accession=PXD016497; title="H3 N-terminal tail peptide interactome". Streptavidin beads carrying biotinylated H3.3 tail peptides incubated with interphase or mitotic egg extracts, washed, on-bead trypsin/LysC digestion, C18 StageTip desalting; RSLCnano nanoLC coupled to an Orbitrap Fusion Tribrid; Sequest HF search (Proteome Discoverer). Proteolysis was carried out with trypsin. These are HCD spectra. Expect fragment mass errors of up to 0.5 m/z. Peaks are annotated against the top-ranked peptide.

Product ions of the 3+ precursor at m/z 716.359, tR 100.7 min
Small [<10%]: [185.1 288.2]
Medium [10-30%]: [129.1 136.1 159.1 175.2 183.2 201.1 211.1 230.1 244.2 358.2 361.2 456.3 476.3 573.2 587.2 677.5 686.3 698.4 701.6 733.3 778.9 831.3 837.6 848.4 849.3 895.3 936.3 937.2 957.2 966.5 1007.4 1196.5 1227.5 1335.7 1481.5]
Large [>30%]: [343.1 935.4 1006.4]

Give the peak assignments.
ion	m/z
y1 +R	175.2
y3 +SV	361.2
y4 +D	476.3
y6 +EQ	733.3
y7 +D	848.4
y8 +S	935.4
y9 +A	1006.4
b2 +ND	230.1
b3 +L	343.1
b4 +I	456.3
y5-NH3	587.2
y7-NH3	831.3
y15-H2O 2+	837.6
y8 isotope	936.3
y9 isotope	1007.4

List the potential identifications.
NDLIPLFTNLASDEQDSVR - secure, 99%

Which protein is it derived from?
Uncharacterized protein (XELAEV_18035488mg, A0A974CG04), residues 275 to 293 (shared; other genes: 3).

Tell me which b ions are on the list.
b2, b3 and b4.

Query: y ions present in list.
y1, y3, y4, y6, y7, y8 and y9.

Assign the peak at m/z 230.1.
The identity of the m/z 230.1 peak is b2: the first 2 residues (ND), charge 1+.